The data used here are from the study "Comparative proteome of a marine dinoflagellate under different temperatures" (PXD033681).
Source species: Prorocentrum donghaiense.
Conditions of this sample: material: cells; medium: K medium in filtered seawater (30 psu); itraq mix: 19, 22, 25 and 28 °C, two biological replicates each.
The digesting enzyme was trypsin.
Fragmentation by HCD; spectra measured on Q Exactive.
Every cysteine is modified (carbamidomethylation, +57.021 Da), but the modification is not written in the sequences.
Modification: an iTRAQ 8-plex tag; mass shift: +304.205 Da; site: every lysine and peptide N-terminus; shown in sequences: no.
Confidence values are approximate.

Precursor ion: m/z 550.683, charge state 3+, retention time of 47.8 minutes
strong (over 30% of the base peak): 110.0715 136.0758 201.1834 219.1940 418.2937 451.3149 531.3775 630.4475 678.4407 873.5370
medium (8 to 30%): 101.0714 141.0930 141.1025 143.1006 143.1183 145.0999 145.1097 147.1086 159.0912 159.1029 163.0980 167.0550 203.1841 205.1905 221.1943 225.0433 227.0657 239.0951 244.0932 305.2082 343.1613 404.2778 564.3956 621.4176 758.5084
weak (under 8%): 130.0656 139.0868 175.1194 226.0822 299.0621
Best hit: LLVQDVGGIK
Reliability: confident, 99%
Next best: none in contention
Intensity explained: 54%
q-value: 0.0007
Measured neutral mass: 1649.027 Da
Residues the ladder does not order: none
Annotated peaks: imm Q 101.0714, internal QD 244.0932, tag ion 305.2082, internal VQD 343.1613, b1 418.2937, y1 451.3149, b2 531.3775, y2 564.3956, y3 621.4176, b3 630.4475, y4 678.4407, b4 758.5084, b5 873.5370